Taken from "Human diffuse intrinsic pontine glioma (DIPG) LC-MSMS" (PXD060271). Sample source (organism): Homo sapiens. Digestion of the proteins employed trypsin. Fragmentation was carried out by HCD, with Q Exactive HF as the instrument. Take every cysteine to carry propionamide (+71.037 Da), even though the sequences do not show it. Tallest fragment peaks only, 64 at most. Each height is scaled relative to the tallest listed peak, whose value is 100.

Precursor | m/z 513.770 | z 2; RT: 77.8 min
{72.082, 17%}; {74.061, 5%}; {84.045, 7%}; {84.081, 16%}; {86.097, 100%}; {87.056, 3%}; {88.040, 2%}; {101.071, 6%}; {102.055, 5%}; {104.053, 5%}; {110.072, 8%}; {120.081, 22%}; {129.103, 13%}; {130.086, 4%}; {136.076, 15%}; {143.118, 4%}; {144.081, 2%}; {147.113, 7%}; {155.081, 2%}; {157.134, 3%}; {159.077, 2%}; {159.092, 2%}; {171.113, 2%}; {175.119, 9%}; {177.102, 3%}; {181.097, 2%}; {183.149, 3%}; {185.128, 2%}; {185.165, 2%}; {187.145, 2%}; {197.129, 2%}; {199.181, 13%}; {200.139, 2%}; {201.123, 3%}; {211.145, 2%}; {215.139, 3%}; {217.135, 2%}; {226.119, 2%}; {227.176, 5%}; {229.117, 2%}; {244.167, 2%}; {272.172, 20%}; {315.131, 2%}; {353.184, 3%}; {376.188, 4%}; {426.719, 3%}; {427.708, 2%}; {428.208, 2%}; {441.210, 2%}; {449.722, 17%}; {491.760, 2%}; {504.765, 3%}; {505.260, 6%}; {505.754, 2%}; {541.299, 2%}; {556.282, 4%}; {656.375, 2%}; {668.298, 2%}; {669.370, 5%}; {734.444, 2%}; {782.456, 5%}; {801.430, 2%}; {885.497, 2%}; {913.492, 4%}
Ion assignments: y(1) +K 147.113 | y(3) +YM 441.210 | y(7)^2 449.722 | y(1)-H2O 129.103 | y(1)-NH3 130.086 | y(6)-H2O^2 376.188 | p-H2O^2 504.765 | p-NH3^2 505.260 | internal-IT-CO 187.145 | internal-IT-H2O 197.129 | internal-IT 215.139 | Imm-T 74.061 | Imm-E-H2O 84.045 | Imm-K-NH3 84.081 | Imm-L/I 86.097 | Imm-N 87.056 | Imm-E 102.055 | Imm-M 104.053 | Imm-Y 136.076
Sequence: KENITYMK (about even)
Measured neutral mass: 1025.525 Da